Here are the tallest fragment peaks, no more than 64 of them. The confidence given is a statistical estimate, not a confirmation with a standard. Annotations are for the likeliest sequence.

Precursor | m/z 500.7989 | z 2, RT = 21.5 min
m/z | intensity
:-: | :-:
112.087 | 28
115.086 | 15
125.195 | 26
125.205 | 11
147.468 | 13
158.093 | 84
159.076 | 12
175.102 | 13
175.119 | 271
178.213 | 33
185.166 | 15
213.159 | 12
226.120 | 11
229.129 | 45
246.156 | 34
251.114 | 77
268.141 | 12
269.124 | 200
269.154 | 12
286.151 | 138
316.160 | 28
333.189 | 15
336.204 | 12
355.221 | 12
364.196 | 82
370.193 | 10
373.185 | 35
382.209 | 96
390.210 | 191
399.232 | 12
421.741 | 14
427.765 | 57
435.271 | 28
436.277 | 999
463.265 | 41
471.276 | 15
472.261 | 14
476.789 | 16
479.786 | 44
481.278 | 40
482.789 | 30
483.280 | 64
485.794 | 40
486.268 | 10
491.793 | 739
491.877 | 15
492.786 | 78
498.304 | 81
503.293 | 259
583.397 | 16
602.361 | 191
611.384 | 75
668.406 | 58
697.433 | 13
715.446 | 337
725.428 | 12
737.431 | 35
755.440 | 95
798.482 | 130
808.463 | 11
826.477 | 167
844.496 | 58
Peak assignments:
175.119	y1
246.156	y2
333.189	y3
390.210	y4
503.293	y5
602.361	y6
715.446	y7
436.277	y8++
286.151	b2
399.232	b3
498.304	b4
611.384	b5
668.406	b6
755.440	b7
826.477	b8
158.093	y1-NH3
229.129	y2-NH3
316.160	y3-NH3
373.185	y4-NH3
486.268	y5-NH3
697.433	y7-H2O
427.765	y8-NH3++
268.141	b2-H2O
269.124	b2-NH3
382.209	b3-NH3
481.278	b4-NH3
737.431	b7-H2O
808.463	b8-H2O
583.397	a5
798.482	a8
491.793	p-H2O++
159.076	int SA
185.166	int LV-CO
213.159	int LV
112.087	Imm-R-NH3
Peptide candidates:
1. ERLVLGSAR, probability 0.99
Modified residues: none
Chemical formula: C42H77N15O13
Intensity explained: 85%
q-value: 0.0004
Neutral mass: 999.583 Da
Residues whose order the peaks leave open: none

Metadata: Sample details: run type: standard; material: synthetic tryptic peptide pool. Fragmentation: HCD; instrument: Orbitrap Fusion ETD. These are synthetic peptides, not a digest.